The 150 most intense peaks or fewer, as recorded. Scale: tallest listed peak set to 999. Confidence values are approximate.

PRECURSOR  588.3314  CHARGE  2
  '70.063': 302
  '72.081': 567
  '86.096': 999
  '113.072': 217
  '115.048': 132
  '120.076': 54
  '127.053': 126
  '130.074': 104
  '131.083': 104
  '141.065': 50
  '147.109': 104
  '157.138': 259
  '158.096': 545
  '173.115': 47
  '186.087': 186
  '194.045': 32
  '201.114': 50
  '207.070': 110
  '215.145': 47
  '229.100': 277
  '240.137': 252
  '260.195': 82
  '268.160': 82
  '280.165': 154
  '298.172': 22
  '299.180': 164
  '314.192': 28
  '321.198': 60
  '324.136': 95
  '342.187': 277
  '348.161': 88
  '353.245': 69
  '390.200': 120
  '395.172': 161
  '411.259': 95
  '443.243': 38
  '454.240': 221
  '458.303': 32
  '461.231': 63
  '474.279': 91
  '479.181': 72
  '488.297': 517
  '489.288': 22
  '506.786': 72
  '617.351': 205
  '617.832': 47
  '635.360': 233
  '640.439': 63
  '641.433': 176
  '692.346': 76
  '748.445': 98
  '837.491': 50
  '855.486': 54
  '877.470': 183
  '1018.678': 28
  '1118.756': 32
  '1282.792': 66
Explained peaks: 70.06 = imm(P), 86.10 = imm(L/I), 147.11 = y_1, 158.10 = a_2, 186.09 = b_2, 229.10 = int(PM), 260.20 = y_2, 299.18 = b_3, 342.19 = int(PML), 390.20 = int(ELF), 488.30 = y_4, 635.36 = y_5, 748.45 = y_6, 877.47 = y_7
Interpretation: NALELFPMLK
Confidence in the match: 0.90
Modified residues: none
Calculated mass: 1174.6420 Da
Bonds covered: 7 of 9
Taxon: Apis mellifera
Precursor neutral mass: 1174.648 Da
Order not shown by the fragments: N1-A2, P7-M8

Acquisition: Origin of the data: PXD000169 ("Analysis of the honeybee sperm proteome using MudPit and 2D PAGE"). Sample origin: Apis mellifera. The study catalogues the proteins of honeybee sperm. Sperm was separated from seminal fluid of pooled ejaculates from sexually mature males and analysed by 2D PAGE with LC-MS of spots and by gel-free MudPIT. The sample: material: sperm; time: adult male, 2-3 weeks after emergence; method: MudPIT, strong cation exchange then C18, Agilent QTOF. Enzymatic digestion was performed using trypsin.